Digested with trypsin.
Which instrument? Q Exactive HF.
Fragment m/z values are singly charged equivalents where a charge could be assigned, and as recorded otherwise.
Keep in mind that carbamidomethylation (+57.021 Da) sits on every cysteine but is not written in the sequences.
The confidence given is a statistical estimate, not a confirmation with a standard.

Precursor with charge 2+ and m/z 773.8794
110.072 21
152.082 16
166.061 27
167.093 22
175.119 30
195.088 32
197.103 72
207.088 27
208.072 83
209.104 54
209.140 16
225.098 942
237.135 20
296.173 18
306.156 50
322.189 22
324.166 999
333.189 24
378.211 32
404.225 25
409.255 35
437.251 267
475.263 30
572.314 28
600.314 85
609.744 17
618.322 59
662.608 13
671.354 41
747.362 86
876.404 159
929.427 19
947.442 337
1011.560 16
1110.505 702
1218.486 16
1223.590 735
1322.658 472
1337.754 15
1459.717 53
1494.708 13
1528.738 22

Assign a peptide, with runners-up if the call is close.
SHVIYAEEE[+14.0157]AAGTR
P(correct): 90%

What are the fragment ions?
m/z 110.072: imm(H)
m/z 175.119: y1+
m/z 197.103: a2+
m/z 207.088: b2-H2O+
m/z 209.140: internal-HV-CO
m/z 225.098: b2+
m/z 237.135: internal-HV
m/z 296.173: a3+
m/z 306.156: b3-H2O+
m/z 324.166: b3+
m/z 333.189: y3+
m/z 404.225: y4+
m/z 409.255: a4+
m/z 437.251: b4+
m/z 475.263: y5+
m/z 600.314: b5+
m/z 618.322: y6+
m/z 671.354: b6+
m/z 747.362: y7+
m/z 876.404: y8+
m/z 947.442: y9+
m/z 1110.505: y10+
m/z 1223.590: y11+
m/z 1322.658: y12+
m/z 1459.717: y13+

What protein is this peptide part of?
Acetyl-CoA carboxylase 1 (ACC1, Q38970), residues 647 to 660; number of other genes with the same peptide: 3.

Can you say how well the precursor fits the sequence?
Theoretical m/z 773.8784; mass error +1.2 ppm.

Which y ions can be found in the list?
y1, y3, y4, y5, y6, y7, y8, y9, y10, y11, y12 and y13.